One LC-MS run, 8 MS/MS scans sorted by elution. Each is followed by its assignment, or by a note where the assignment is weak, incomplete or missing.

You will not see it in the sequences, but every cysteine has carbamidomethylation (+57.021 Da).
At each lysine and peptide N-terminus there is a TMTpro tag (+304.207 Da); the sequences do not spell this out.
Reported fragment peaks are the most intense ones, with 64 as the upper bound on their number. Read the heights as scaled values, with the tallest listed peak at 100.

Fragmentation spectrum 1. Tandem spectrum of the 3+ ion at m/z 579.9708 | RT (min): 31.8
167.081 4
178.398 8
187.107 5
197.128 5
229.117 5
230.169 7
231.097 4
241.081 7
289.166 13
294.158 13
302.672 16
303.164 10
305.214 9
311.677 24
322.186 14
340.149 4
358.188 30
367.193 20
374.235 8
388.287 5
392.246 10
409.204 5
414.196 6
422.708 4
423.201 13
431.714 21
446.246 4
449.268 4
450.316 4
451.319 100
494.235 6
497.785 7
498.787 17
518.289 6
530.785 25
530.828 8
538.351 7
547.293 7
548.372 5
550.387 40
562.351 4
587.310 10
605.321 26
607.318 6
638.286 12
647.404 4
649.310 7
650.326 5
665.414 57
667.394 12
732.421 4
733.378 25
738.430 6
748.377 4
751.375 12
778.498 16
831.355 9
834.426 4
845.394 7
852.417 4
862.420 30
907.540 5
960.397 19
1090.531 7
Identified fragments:
y1: 451.319
y2: 550.387
y3: 665.414
y4: 778.498
y5: 907.540
b1: 392.246
b2: 449.268
b5: 831.355
b6: 960.397
y3-H2O: 647.404
b3-H3PO4: 518.289
b4-H3PO4: 605.321
b5-H3PO4: 733.378
b6-H3PO4: 862.420
b8-H3PO4: 1090.531
internal LD: 229.117
intact tag: 305.214
Top hit: SGS[+79.9663]SQELDVK
Conf.: 0.75
Competing matches: SGSS[+79.9663]QELDVK (confidence 0.20)
Positional isomers that this scan does not fully resolve.

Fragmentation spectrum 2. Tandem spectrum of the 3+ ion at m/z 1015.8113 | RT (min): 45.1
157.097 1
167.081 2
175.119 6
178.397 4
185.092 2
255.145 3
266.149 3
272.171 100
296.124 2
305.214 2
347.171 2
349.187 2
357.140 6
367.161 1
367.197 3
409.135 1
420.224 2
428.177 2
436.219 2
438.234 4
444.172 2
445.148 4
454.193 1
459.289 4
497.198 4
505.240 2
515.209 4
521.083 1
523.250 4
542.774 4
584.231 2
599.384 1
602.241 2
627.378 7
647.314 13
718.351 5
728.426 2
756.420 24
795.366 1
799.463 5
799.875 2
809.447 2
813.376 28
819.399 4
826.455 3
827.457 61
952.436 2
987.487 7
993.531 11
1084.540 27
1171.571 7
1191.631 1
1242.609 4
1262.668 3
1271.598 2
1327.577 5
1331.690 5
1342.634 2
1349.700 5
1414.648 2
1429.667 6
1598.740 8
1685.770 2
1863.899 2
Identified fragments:
y1: 175.119
y2: 272.171
y5: 647.314
y6: 718.351
y7: 819.399
y9: 987.487
y10: 1084.540
y10(2+): 542.774
y11: 1171.571
y12: 1242.609
y14: 1414.648
y16: 1598.740
y16(2+): 799.875
y17: 1685.770
b2: 459.289
b4: 627.378
b5: 756.420
b6: 827.457
y2-NH3: 255.145
b6-H2O: 809.447
b8-H3PO4: 993.531
b10-H3PO4: 1191.631
b10-H2O: 1271.598
b11-H3PO4: 1262.668
b11-H2O: 1342.634
b12-H3PO4: 1349.700
b12-H2O: 1429.667
b18-H3PO4: 1863.899
a4: 599.384
a5: 728.426
a6: 799.463
internal SP-CO: 157.097
internal SP-H2O: 167.081
internal SP: 185.092
internal PPA: 266.149
internal PSGD: 357.140
internal PPAT: 367.197
internal PSGDA: 428.177
internal PPATA: 438.234
internal PSGDAS: 515.209
intact tag: 305.214
Top hit: PGPAEAPS[+79.9663]PTASPSGDASPPATAPYDPR
Conf.: 0.98
Order not shown by the fragments: P1-G2, P3-A4, P7-A11, P13-S14, G15-D16, P20-A21, P24-D26

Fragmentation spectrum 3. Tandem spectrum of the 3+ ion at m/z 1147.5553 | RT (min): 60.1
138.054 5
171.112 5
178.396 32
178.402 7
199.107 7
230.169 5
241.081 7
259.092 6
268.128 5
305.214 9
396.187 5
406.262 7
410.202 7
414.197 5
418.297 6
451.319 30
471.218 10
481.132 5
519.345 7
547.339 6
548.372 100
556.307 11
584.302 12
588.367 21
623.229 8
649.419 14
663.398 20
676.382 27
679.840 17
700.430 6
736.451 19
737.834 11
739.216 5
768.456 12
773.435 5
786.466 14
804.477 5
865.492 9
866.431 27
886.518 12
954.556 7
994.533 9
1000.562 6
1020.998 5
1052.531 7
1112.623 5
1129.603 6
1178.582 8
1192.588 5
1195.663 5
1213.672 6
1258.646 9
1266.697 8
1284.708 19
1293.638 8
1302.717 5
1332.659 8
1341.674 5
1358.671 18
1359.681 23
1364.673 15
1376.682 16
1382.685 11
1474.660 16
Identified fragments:
y1: 451.319
y2: 548.372
y3: 649.419
y4: 736.451
y5: 865.492
y6: 994.533
y10: 1474.660
y10(2+): 737.834
b1: 406.262
b2: 519.345
b7: 1052.531
b11: 1382.685
y8-H3PO4: 1178.582
y10-H3PO4: 1376.682
b3-H3PO4: 588.367
b5-H3PO4: 786.466
b5-H2O: 866.431
b7-H3PO4: 954.556
b9-H3PO4: 1112.623
b9-H2O: 1192.588
b10-H3PO4: 1213.672
b10-H2O: 1293.638
b11-H3PO4: 1284.708
b11-H2O: 1364.673
internal GI: 171.112
internal PT: 199.107
internal EE-H2O: 241.081
internal EE: 259.092
internal PTSQ: 414.197
internal PTSQG: 471.218
internal PTS[+79.9663]D: 481.132
internal PTSQGI: 584.302
internal PTS[+79.9663]DEE: 739.216
intact tag: 305.214
Top hit: TLS[+79.9663]PTPASATAPTSQGIPTS[+79.9663]DEESTPK isolated at M+1
Conf.: 0.90
Order not shown by the fragments: S3-A7, S8-A11, P12-I17, P18-D21

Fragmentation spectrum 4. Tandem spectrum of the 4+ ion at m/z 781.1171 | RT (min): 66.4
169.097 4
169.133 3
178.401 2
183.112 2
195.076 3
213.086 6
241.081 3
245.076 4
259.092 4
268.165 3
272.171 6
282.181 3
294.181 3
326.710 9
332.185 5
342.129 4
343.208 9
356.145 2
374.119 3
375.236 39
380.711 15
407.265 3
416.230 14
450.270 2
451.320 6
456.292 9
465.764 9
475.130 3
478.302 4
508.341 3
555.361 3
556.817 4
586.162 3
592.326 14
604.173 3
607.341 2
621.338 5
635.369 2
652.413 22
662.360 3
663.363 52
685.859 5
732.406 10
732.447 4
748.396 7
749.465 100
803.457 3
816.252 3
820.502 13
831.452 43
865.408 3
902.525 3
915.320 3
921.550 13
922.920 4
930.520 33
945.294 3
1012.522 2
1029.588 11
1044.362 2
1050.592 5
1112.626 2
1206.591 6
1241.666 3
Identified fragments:
y2: 272.171
y3: 343.208
y4: 456.292
y5: 555.361
y6: 652.413
y6(2+): 326.710
y7: 749.465
y7(2+): 375.236
y8: 820.502
y9: 921.550
y10: 1050.592
b3: 592.326
b4: 663.363
b6: 831.452
b7: 930.520
b8: 1029.588
b9-H3PO4: 1112.626
b10-H3PO4: 1241.666
a4: 635.369
a6: 803.457
a7: 902.525
internal AP: 169.097
internal EE-H2O: 241.081
internal ED: 245.076
internal EE: 259.092
internal PAV: 268.165
internal IAP: 282.181
internal PPV: 294.181
internal EED: 374.119
internal PPVI: 407.265
internal EDDD: 475.130
internal PPVIA: 478.302
Top hit: GTEAPAVVT[+79.9663]EEEDDDEETAPPVIAPR
Conf.: 0.99
Order not shown by the fragments: G1-E3, P5-A6, T9-E16, P25-R26

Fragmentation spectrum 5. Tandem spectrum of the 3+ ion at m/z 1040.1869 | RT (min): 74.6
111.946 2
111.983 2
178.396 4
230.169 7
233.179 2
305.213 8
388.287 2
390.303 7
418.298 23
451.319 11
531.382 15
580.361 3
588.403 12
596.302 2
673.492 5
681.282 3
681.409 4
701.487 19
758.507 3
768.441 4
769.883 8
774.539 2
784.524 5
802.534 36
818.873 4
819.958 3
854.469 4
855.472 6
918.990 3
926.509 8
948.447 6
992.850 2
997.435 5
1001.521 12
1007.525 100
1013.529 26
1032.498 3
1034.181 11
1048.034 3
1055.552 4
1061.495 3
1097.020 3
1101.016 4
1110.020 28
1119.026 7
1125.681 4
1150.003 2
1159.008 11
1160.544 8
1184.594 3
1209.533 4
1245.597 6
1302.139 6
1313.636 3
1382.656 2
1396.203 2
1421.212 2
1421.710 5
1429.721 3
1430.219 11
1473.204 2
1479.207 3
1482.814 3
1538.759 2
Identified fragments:
y1: 451.319
y2: 580.361
y3: 681.409
y4: 768.441
y5: 855.472
y6: 926.509
y7: 1055.552
y8: 1184.594
y9: 1313.636
y11(2+): 818.873
y16(2+): 997.435
y19(2+): 1159.008
y20(2+): 1209.533
b1: 418.298
b2: 531.382
b3: 588.403
b4: 701.487
b5: 802.534
b8: 1125.681
b13: 1482.814
b14(2+): 819.958
b17(2+): 1032.498
b18(2+): 1097.020
y10-H3PO4: 1382.656
y11-H3PO4: 1538.759
y11-H3PO4(2+): 769.883
y16-H3PO4(2+): 948.447
y18-H3PO4(2+): 1061.495
y19-H3PO4(2+): 1110.020
y19-H2O(2+): 1150.003
y20-H3PO4(2+): 1160.544
y22-H3PO4(2+): 1245.597
y23-H3PO4(2+): 1302.139
b5-H2O: 784.524
b15-H3PO4(2+): 854.469
b16-H3PO4(2+): 918.990
b18-H3PO4(2+): 1048.034
a1: 390.303
a4: 673.492
a5: 774.539
p-H3PO4(3+): 1007.525
p-H2O(3+): 1034.181
intact tag: 305.213
Top hit: LLGLTPPEGGAGDRS[+79.9663]EEEASSTEK
Conf.: 0.99
Order not shown by the fragments: P6-E8, G9-D13

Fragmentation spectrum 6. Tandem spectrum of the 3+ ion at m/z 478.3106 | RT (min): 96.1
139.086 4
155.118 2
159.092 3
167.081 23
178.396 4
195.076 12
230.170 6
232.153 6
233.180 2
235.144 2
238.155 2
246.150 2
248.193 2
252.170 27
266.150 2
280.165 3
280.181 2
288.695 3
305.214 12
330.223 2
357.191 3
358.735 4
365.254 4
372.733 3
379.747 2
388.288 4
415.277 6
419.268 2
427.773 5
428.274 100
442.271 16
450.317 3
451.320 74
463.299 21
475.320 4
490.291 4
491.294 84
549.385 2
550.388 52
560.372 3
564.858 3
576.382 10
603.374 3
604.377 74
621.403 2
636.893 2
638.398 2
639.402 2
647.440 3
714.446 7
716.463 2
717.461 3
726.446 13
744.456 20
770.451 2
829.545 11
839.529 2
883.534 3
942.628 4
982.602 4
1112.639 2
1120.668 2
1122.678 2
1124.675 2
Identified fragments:
y1: 451.320
y2: 550.388
y3: 647.440
y4: 716.463
y4(2+): 358.735
y5: 829.545
y5(2+): 415.277
y6: 942.628
b1: 491.294
b2: 604.377
b3: 717.461
b5: 883.534
b6: 982.602
a1: 463.299
a2: 576.382
internal S[-18.0106]P-CO: 139.086
internal S[-18.0106]P: 167.081
internal S[-18.0106]PV: 266.150
internal IS[-18.0106]P: 280.165
Imm-W: 159.092
intact tag: 305.214
Top hit: WLIS[-18.0106]PVK
Conf.: 0.90
Order not shown by the fragments: none

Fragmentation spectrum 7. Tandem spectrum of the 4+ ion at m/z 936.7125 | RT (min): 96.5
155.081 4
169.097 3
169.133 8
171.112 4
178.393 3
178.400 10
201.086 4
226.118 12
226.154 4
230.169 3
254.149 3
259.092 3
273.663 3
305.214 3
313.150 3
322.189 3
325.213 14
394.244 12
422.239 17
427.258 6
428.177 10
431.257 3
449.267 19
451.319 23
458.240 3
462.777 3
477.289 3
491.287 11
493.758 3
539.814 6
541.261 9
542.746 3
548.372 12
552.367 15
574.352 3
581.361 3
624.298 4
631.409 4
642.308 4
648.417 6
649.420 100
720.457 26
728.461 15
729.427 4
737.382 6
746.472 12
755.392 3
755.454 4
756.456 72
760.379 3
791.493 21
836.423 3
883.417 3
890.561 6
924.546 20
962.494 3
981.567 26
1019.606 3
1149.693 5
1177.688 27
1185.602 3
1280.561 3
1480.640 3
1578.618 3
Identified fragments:
y1: 451.319
y2: 552.367
y3: 649.420
y3(2+): 325.213
y4: 720.457
y5: 791.493
y6: 890.561
y7: 1019.606
b2: 449.267
b5: 756.456
b7: 924.546
b8: 981.567
b10: 1177.688
y3-H2O: 631.409
b2-H2O: 431.257
a5: 728.461
a10: 1149.693
internal GP: 155.081
internal PA: 169.097
internal VA: 171.112
internal EA: 201.086
internal PAG: 226.118
internal GPV: 254.149
internal EE: 259.092
internal PAGPV: 422.239
intact tag: 305.214
Top hit: GSPPLPAGPVPS[+79.9663]QDITLS[+79.9663]SEEEAEVAAPTK isolated at M+1
Conf.: 0.20
Competing matches: GSPPLPAGPVPSQDITLS[+79.9663]S[+79.9663]EEEAEVAAPTK isolated at M+1 (confidence 0.20); GSPPLPAGPVPS[+79.9663]QDITLSS[+79.9663]EEEAEVAAPTK isolated at M+1 (confidence 0.20); GSPPLPAGPVPS[+79.9663]QDIT[+79.9663]LSSEEEAEVAAPTK isolated at M+1 (confidence 0.10)
Positional isomers that this scan does not fully resolve.

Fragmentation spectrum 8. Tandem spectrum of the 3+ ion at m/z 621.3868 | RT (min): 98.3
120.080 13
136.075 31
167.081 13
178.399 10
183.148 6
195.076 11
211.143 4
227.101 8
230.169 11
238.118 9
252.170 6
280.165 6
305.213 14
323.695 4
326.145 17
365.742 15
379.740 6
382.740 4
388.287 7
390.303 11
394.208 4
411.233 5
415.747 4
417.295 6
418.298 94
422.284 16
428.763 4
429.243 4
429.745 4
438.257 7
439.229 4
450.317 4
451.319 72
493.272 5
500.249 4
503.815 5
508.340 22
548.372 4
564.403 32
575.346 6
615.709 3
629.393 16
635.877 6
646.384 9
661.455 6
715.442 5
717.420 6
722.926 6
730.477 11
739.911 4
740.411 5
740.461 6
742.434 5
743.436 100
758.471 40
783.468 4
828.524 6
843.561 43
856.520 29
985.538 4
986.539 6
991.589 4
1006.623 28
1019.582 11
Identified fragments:
y1: 451.319
y2: 564.403
y3: 661.455
y4: 730.477
y4(2+): 365.742
y5: 843.561
y5(2+): 422.284
y6: 1006.623
y6(2+): 503.815
y11(2+): 722.926
b1: 418.298
b4: 629.393
b5: 743.436
b6: 856.520
b7: 1019.582
a1: 390.303
a5: 715.442
a6: 828.524
a7: 991.589
p-NH3(3+): 615.709
internal S[-18.0106]P: 167.081
internal PL-CO: 183.148
internal PL: 211.143
internal IS[-18.0106]P: 280.165
internal PGGN: 326.145
internal PGGNI: 439.229
Imm-Y: 136.075
intact tag: 305.213
Top hit: IPGGNIYIS[-18.0106]PLK
Conf.: 0.90
Order not shown by the fragments: P2-G4

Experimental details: Origin (species): Homo sapiens. The sample was digested using trypsin. Run on Orbitrap Fusion Lumos, fragmented with HCD.